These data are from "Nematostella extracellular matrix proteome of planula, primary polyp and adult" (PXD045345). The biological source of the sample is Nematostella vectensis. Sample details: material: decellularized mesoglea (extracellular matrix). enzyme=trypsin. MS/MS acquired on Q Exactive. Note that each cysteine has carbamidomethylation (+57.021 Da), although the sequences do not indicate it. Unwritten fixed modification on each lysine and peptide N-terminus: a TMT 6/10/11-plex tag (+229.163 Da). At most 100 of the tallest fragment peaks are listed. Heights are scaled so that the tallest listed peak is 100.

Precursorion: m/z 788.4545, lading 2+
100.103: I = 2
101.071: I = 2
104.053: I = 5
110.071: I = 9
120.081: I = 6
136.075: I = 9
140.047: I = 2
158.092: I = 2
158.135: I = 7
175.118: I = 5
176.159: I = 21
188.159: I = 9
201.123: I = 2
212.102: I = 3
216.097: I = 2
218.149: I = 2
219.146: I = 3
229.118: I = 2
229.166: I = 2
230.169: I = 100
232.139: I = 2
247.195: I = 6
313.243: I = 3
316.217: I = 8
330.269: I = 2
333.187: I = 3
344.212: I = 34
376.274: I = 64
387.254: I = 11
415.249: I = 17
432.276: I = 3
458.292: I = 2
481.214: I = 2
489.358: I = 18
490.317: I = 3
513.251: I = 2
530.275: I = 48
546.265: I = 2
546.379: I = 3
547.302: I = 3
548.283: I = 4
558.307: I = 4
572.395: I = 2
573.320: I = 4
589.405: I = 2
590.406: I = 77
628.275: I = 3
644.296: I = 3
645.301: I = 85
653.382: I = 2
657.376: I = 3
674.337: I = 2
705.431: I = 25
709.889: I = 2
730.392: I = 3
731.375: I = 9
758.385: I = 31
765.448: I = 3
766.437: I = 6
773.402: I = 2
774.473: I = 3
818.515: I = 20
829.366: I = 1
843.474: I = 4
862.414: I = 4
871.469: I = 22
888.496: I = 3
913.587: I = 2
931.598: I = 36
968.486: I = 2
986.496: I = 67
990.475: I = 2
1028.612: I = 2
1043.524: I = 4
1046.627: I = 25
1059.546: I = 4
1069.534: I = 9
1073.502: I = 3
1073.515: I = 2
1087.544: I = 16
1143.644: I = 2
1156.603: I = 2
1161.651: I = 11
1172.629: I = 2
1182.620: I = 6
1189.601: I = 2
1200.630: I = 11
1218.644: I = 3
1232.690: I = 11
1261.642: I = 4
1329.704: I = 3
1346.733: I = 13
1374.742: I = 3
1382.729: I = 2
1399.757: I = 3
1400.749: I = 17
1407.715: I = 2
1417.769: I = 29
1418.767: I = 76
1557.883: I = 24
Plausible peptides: {"NADDLLDTLK": "confident, 99%"}
Mods: only the fixed ones; Formula: C63[13C]8H120N14[15N]2O23; Theoretical neutral mass: 1574.8921 Da; Bonds covered: 9 of 9; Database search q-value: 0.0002; Species: Nematostella vectensis; Measured neutral mass: 1574.894 Da; Order taken from the database: none
Annotation: 201.123 [int DL-CO] | 229.118 [int DL] | 230.169 [whole tag] | 316.217 [a1] | 344.212 [b1] | 376.274 [y1] | 387.254 [a2] | 415.249 [b2] | 489.358 [y2] | 513.251 [b3-NH3] | 530.275 [b3] | 572.395 [y3-H2O] | 590.406 [y3] | 628.275 [b4-NH3] | 645.301 [b4] | 705.431 [y4] | 730.392 [a5] | 758.385 [b5] | 818.515 [y5] | 843.474 [a6] | 871.469 [b6] | 913.587 [y6-H2O] | 931.598 [y6] | 968.486 [b7-H2O] | 986.496 [b7] | 1028.612 [y7-H2O] | 1046.627 [y7] | 1059.546 [a8] | 1069.534 [b8-H2O] | 1087.544 [b8] | 1143.644 [y8-H2O] | 1161.651 [y8] | 1172.629 [a9] | 1182.620 [b9-H2O] | 1200.630 [b9] | 1232.690 [y9]